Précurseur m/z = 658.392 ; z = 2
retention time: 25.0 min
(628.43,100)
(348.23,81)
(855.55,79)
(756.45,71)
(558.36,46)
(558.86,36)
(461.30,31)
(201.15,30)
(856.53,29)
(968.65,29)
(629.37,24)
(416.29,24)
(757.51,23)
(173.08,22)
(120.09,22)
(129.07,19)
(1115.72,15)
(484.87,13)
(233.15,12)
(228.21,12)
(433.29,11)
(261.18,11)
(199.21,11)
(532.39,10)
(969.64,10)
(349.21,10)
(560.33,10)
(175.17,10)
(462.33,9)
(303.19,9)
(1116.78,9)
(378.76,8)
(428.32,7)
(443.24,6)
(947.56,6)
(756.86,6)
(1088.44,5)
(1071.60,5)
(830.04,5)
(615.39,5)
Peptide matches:
  SLFIVKPDAVAR (0.99)
Bond coverage: 7 of 11; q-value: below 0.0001; Source protein: Nucleoside diphosphate kinase (ndk, A9A2Z6); Protein positions: 5-16; Neutral mass: 1314.769 Da
Interpreted peaks:
imm F: 120.09
a2: 173.08
y1: 175.17
b2: 201.15
y2-H2O: 228.21
b3: 348.23
y7^2: 378.76
y4: 416.29
y8^2: 428.32
a4: 433.29
b4-H2O: 443.24
b4: 461.30
b4 M+1: 462.33
y9^2: 484.87
a5: 532.39
y10^2: 558.36
b5: 560.33
y6: 628.43
y6 M+1: 629.37
y7: 756.45
y8: 855.55
y8 M+1: 856.53
y9: 968.65
y9 M+1: 969.64
y10: 1115.72
y10 M+1: 1116.78

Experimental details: Sample organism: Nitrosopumilus maritimus SCM1. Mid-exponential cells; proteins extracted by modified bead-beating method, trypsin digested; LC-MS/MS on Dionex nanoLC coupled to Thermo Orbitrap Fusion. Recorded for this sample: strain: SCM1; material: whole cells; medium: trace metal clean medium with 1 mM ammonia. Proteins were subjected to digestion with trypsin. Acquired on Orbitrap Fusion. MS2 resolution: low (0.5 m/z tolerance).